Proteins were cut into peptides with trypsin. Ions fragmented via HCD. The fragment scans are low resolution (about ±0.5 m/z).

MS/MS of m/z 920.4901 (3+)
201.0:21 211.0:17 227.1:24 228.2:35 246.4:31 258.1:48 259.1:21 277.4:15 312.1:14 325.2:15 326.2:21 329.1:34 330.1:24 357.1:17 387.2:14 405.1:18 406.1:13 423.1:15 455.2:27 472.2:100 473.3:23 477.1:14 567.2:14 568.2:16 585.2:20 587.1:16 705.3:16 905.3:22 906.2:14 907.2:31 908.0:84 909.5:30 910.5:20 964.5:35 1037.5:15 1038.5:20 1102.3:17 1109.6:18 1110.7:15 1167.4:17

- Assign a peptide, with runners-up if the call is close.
  VAGEAEEFLPLEDLHAEPVKLPEVK, very strong, 99%

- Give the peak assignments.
  228.2 = b3 or y2-H2O | 246.4 = y2 | 329.1 = a4 | 455.2 = y4-NH3 or y8²⁺ | 472.2 = y4 | 473.3 = y4 M+1 | 568.2 = y5-NH3 | 585.2 = y5 | 908.0 = y16²⁺ | 909.5 = y8 | 910.5 = y8 M+1 | 964.5 = y17²⁺ | 1037.5 = y18²⁺ | 1038.5 = y9 | 1102.3 = y19²⁺ | 1109.6 = y10 | 1110.7 = y10 M+1